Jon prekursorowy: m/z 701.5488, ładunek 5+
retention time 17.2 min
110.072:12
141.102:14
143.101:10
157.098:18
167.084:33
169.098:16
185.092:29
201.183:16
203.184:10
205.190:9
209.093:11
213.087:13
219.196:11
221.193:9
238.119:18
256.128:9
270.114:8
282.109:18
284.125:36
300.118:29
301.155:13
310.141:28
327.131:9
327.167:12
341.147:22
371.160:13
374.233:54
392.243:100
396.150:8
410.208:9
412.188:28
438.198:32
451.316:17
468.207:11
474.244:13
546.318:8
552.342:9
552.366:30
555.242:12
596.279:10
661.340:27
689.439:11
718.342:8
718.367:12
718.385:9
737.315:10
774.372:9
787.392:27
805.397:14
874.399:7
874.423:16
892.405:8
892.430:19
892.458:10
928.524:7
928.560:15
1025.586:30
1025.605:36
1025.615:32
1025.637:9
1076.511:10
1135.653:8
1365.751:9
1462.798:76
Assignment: [+304.2054]-SPGDGSSPSPADQPSAPSDPPDQPPAAHTK[+304.2054]
Match probability: 0.90
Modifications: an iTRAQ 8-plex tag on the N-terminus and an iTRAQ 8-plex tag on K30
Chemical formula: C135[13C]14H231N41[15N]2O54
Explained intensity: 57%
From protein: Extended synaptotagmin 1 (ESYT1, A0ABI7ZPZ3)
Observed mass: 3502.708 Da
Stretches of unproven order: P2-G3, P8-S9, P10-D19, P21-Q23, P25-H28
What each peak is:
* 110.07 = immonium H
* 238.12 = int(SPA-H2O)
* 256.13 = int(SPA)
* 282.11 = int(PSD-H2O)
* 284.13 = int(PAD)
* 300.12 = int(PSD)
* 310.14 = int(DPP)
* 327.13 = int(PGDG)
* 341.15 = int(DQP)
* 392.24 = b1
* 438.20 = int(PPDQ)
* 451.32 = y1
* 468.21 = int(PSPAD)
* 474.24 = int(PPAAH)
* 546.32 = b3
* 552.37 = y2
* 555.24 = int(PSAPSD)
* 661.34 = b4
* 718.37 = b5
* 787.39 = b6-H2O
* 805.40 = b6
* 874.42 = b7-H2O
* 892.43 = b7
* 928.56 = y6
* 1025.61 = y7
* 1076.51 = b9
* 1135.65 = y8-H2O
* 1365.75 = y10
* 1462.80 = y11

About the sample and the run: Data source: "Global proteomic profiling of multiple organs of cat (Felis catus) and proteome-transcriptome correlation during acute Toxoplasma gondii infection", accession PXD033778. The sample is from Felis catus. Sample conditions: time: 7 days post-infection. Proteolytic enzyme: trypsin. The instrument in this experiment was TripleTOF 5600.